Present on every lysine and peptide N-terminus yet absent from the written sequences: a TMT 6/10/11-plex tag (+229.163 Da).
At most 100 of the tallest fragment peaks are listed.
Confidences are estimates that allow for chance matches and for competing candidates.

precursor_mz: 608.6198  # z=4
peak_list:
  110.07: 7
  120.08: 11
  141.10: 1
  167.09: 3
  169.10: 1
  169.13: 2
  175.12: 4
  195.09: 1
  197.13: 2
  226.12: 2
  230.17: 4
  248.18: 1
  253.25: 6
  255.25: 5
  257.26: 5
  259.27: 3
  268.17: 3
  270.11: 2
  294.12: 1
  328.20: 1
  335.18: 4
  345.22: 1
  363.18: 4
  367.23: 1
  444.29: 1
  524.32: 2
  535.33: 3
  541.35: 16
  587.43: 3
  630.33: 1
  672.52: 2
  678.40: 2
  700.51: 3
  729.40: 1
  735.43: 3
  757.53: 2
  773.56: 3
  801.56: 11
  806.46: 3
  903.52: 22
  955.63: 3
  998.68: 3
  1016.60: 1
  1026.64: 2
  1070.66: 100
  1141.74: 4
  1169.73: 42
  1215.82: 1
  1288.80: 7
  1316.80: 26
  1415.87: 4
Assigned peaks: b6 1070.66; b7 1169.73; b8 1316.80; y9 903.52; y5 541.35; b3 801.56; imm F 120.08; imm H 110.07; a8 1288.80; b9 1415.87; tag ion 230.17; internal-PAGH 363.18; y1 175.12; y7 735.43; b2 700.51; y8 806.46; b1 587.43; internal-PVA 268.17; internal-GH-CO 167.09; b5 955.63; a3 773.56; internal-PGD 270.11; y5-NH3 524.32; internal-PV-CO 169.13; internal-PAG 226.12; y6 678.40; a2 672.52; internal-PV 197.13; y10 1016.60; y3-NH3 328.20; internal-GH 195.09; internal-PA-CO 141.10; internal-PA 169.10; internal-PVAV 367.23; y4 444.29; y3 345.22
Candidate peptides:
* KLTPGDVFVIPAGHPVAVR (almost certain)
Precursor mass error: -0.7 ppm
Matched intensity: 88%
Bonds covered: 16 of 18
Specificity: one end was not made by the enzyme

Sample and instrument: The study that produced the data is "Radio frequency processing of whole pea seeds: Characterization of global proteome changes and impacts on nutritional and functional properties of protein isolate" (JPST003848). The origin of the sample is Lathyrus oleraceus subsp. oleraceus. Cleaved with trypsin. Spectra from Q Exactive.